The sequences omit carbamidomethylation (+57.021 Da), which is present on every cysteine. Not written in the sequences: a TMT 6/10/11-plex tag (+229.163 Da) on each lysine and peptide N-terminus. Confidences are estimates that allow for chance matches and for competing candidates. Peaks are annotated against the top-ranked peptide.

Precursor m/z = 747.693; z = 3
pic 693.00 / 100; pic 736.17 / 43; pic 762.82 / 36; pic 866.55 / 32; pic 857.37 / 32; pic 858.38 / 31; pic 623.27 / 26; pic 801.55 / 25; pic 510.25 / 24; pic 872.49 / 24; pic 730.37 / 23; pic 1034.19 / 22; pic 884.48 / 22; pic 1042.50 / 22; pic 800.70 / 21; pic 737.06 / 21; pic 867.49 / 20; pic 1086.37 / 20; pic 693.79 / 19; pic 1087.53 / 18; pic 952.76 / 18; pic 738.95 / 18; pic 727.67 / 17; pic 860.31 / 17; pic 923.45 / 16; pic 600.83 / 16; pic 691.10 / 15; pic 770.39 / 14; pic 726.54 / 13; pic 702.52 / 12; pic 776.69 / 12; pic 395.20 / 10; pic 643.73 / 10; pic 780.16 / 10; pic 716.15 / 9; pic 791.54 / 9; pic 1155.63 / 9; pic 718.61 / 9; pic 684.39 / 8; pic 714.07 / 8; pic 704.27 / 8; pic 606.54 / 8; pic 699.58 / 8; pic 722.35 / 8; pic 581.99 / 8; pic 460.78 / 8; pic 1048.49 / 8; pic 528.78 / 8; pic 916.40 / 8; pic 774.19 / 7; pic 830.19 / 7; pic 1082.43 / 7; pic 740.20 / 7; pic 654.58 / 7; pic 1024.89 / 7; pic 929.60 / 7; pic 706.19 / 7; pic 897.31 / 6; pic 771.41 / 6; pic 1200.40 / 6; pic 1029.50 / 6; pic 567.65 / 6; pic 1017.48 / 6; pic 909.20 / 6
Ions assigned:
395.20  y3+ +GYR
510.25  y4+ +D
623.27  y5+ +I
770.39  y6+ +F
857.37  y7+ +S
1042.50  y9+ +NA
1155.63  y10+ +I
923.45  b6+
1086.37  b7+ +Y
693.00  b10++ +INA
736.17  b11++ +S
866.55  b13++ +FI
952.76  b15++ +DG
1034.19  b16++ +Y
771.41  y6+ isotope
Putative peptide: GQEYTDYINASFIDGYR
Assignment confidence: 90%
Modifications: only the fixed ones; Molecular formula: C98[13C]4H146N23[15N]O33; Protein: Receptor-type tyrosine-protein phosphatase epsilon (PTPRE, P23469); Neutral mass: 2240.057 Da

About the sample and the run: The analysed material came from Homo sapiens. Sample details: fraction: 2. Enzyme used for proteolysis: trypsin. Precursors were fragmented using CID; instrument: Orbitrap Fusion Lumos. Expect fragment mass errors of up to 0.5 m/z.